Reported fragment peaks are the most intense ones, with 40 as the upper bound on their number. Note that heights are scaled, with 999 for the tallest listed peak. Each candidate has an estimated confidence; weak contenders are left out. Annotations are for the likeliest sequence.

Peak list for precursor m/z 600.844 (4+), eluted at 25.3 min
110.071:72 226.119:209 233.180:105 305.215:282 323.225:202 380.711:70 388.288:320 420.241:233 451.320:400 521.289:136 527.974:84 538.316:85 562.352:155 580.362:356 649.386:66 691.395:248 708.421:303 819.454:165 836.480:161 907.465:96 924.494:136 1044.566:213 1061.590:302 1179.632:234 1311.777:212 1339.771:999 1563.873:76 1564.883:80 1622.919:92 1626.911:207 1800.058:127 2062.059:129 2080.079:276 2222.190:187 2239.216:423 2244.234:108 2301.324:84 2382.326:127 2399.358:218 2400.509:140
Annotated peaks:
- y1 +K[TMTpro], 451.320
- y2 +E, 580.362
- y3 +Q, 708.421
- y4 +Q, 836.480
- y6 +PQ, 1061.590
- b3 +DTK[TMTpro], 649.386
- b5 +EE, 907.465
- b6 +K[TMTpro], 1339.771
- b8 +PQ, 1564.883
- y2-H2O, 562.352
- y3-NH3, 691.395
- y4-NH3, 819.454
- y6-NH3, 1044.566
- b4-H2O++, 380.711
- a6, 1311.777
- internal-PQ, 226.119
- cleaved tag, 305.215
Peptide candidates: {"DTK[TMTpro]EEK[TMTpro]PQQQEK[TMTpro]": 0.99}
Molecular formula: C85[13C]21H177N21[15N]6O34
Monoisotopic mass: 2399.3478 Da
Protein: Neurofilament medium polypeptide (Nefm, P12839)
Location: 691-702
Taxon: Rattus norvegicus
Precursor neutral mass: 2399.347 Da
Order not fixed by the main ion series: D1-K3, P7-Q8

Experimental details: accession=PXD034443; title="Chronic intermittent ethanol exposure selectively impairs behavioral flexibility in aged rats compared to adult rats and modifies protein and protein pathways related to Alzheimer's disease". This one is from Rattus norvegicus. Conditions of this sample: material: hippocampus; time: young adult (8 weeks old at start); tmt mix: ethanol gavage and water gavage rats; fraction: 19. Proteolytic enzyme: trypsin. Recorded on Q Exactive HF.